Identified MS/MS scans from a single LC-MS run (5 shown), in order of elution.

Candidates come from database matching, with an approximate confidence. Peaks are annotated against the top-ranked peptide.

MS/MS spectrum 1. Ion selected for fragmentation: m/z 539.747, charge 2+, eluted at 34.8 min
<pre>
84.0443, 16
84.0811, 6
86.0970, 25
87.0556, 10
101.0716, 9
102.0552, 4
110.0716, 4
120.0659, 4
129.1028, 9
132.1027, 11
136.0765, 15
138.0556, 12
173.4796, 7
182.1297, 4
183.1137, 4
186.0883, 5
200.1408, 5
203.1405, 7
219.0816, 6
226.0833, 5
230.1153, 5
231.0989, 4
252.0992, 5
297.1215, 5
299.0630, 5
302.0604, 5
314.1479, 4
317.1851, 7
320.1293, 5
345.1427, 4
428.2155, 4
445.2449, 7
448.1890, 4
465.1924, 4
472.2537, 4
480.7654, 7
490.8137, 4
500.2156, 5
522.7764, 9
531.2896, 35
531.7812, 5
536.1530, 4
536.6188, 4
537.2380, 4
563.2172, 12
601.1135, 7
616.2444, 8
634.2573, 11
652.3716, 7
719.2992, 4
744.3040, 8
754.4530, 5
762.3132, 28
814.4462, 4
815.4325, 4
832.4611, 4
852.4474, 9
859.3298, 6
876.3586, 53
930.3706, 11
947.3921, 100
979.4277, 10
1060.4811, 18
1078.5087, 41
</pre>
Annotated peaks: y1 (132.10), y2 (203.14), y3 (317.19), y4 (445.24), b2 (219.08), b3 (320.13), b4 (448.19), b5 (563.22), b6 (634.26), b7 (762.31), b8 (876.36), b9 (947.39), y4-NH3 (428.22), b6-H2O (616.24), b7-H2O (744.30), b8-NH3 (859.33), b9-NH3 (930.37), internal-NA (186.09), internal-TQ (230.12), internal-AQN (314.15), internal-TQD (345.14), imm. Q-NH3 (84.04), imm. L/I (86.10), imm. N (87.06), imm. Q (101.07)
Shortlist:
1. AM[Oxidation]TQDAQNAL 99%
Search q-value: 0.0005; Taxon: Homo sapiens

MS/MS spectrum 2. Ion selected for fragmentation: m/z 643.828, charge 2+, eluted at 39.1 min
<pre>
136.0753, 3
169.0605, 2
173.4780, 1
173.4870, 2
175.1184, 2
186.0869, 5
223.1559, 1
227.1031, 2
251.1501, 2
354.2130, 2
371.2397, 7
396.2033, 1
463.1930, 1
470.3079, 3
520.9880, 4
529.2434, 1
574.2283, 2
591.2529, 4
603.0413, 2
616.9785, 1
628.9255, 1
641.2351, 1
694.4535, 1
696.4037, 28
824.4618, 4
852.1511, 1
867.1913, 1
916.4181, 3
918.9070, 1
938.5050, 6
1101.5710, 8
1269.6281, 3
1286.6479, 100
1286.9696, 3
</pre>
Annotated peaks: y1 (175.12), y3 (371.24), y4 (470.31), y6 (696.40), y7 (824.46), y8 (938.51), y9 (1101.57), b2 (186.09), b4 (463.19), b5 (591.25), b8 (916.42), y3-NH3 (354.21), b2-NH3 (169.06), b5-NH3 (574.23), prec (1286.65), imm. Y (136.08)
Shortlist:
1. GQYNQPEVPVR 99%
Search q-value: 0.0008; Taxon: Homo sapiens

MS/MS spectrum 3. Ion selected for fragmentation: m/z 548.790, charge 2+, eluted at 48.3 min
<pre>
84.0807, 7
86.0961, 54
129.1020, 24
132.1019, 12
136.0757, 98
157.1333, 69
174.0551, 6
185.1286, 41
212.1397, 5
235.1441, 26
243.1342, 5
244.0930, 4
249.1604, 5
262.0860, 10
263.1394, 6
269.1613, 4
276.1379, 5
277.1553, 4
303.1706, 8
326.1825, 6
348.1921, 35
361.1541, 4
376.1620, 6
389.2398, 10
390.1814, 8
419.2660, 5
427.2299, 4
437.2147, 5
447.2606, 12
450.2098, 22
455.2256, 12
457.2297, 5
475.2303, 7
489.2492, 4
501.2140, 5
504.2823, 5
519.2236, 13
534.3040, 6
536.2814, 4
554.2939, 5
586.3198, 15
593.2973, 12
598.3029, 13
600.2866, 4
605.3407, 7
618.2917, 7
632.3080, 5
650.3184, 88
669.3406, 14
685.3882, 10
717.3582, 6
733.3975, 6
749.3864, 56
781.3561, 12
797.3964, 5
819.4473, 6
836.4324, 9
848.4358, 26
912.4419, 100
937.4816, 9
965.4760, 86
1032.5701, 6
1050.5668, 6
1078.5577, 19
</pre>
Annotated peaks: y1 (132.10), y3 (389.24), y5 (593.30), y6 (650.32), y7 (749.39), y8 (912.44), b2 (185.13), b3 (348.19), b4 (447.26), b5 (504.28), b8 (836.43), b9 (965.48), y2-H2O (243.13), y6-CH4SO (586.32), y6-H2O (632.31), y7-CH4SO (685.39), a2 (157.13), a4 (419.27), a9 (937.48), internal-YV-CO (235.14), internal-LY-CO (249.16), internal-GGM[Oxidation] (262.09), internal-YV (263.14), internal-M[Oxidation]K (276.14), internal-LY (277.16), internal-VGGM[Oxidation] (361.15), internal-GGM[Oxidation]K (390.18), imm. K-NH3 (84.08), imm. L/I (86.10), imm. Y (136.08)
Shortlist:
1. ALYVGGM[Oxidation]KEI 99%
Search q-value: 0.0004; Taxon: Homo sapiens

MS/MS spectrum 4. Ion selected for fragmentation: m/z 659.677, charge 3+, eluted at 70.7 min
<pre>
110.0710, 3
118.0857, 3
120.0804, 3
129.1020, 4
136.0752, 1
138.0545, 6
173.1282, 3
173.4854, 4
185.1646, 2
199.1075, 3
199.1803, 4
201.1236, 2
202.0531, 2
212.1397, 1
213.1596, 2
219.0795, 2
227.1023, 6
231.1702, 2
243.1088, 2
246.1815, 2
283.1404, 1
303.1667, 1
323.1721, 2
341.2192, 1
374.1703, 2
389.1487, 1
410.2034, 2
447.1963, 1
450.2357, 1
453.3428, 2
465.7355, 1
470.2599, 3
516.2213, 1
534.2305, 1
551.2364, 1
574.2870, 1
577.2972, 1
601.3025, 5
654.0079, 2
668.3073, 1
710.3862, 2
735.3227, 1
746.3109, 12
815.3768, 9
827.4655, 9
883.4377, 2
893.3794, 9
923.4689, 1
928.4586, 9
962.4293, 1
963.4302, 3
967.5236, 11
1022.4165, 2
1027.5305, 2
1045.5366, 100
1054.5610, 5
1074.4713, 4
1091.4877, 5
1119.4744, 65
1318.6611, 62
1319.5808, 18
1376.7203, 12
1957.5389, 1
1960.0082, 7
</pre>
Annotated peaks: y1 (118.09), y2 (246.18), y8 (967.52), y9 (1054.56), y12 (1376.72), b2 (213.16), b3 (341.22), b4 (470.26), b5 (601.30), b8 (923.47), a2 (185.16), prec-NH3+++ (654.01), imm. Y (136.08)
Shortlist:
1. IVQEMPPQSPANIYYKV 90%
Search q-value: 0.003

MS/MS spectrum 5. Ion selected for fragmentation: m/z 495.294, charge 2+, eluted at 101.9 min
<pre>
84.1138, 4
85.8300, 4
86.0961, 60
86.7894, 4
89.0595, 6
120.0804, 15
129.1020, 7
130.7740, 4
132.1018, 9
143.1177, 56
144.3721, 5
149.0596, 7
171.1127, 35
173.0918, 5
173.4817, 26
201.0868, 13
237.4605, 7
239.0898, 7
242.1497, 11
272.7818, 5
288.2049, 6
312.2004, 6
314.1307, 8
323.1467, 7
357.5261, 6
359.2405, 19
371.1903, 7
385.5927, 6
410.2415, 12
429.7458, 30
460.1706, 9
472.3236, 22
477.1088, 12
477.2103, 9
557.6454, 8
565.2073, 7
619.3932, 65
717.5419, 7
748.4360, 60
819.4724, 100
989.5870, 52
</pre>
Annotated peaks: y1 (132.10), y2 (288.20), y3 (359.24), y4 (472.32), y5 (619.39), y6 (748.44), y7 (819.47), y7++ (410.24), b2 (171.11), b3 (242.15), b4 (371.19), b8++ (429.75), a2 (143.12), internal-AE-CO (173.09), internal-AE (201.09), imm. L/I (86.10), imm. F (120.08)
Shortlist:
1. GLAEFLARL 99%
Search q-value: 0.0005; Taxon: Homo sapiens

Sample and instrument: Taxonomy: Homo sapiens. Digestion: none; peptides measured without protease treatment. Acquisition was done on Orbitrap Fusion.